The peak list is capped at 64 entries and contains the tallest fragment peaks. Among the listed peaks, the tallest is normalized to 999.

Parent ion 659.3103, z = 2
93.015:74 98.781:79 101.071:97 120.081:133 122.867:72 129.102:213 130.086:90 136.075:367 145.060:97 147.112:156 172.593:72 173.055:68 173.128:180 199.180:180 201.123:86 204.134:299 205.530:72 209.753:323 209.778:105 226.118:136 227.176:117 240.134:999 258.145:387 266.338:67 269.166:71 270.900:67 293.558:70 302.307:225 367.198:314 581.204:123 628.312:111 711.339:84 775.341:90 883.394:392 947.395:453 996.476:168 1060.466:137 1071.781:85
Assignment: GSILGDM[+15.9949]NFYGK
Certainty: 99%
Modifications: oxidation on M7
Formula: C58H88N14O19S
Precursor neutral mass: 1316.606 Da
Stretches of unproven order: G1-S2, G5-D6, N8-F9
What each peak is: y(1) 147.112 | y(2) 204.134 | y(3) 367.198 | y(5) 628.312 | y(6) 775.341 | y(8) 947.395 | y(9) 1060.466 | b(2) 145.060 | b(3) 258.145 | y(1)-H2O 129.102 | y(1)-NH3 130.086 | y(8)-CH4SO 883.394 | y(9)-CH4SO 996.476 | b(3)-H2O 240.134 | GD internal 173.055 | SI-CO internal 173.128 | IL-CO internal 199.180 | SI internal 201.123 | IL internal 227.176 | Imm-F 120.081 | Imm-Y 136.075

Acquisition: The study's record names Hordeum vulgare and Rhizopus arrhizus. Recorded for this sample: treatment: solid-state fermentation with Rhizopus oryzae; material: brewer's spent grain. Digestion: trypsin. Spectra were acquired by HCD fragmentation; the instrument was Q Exactive HF.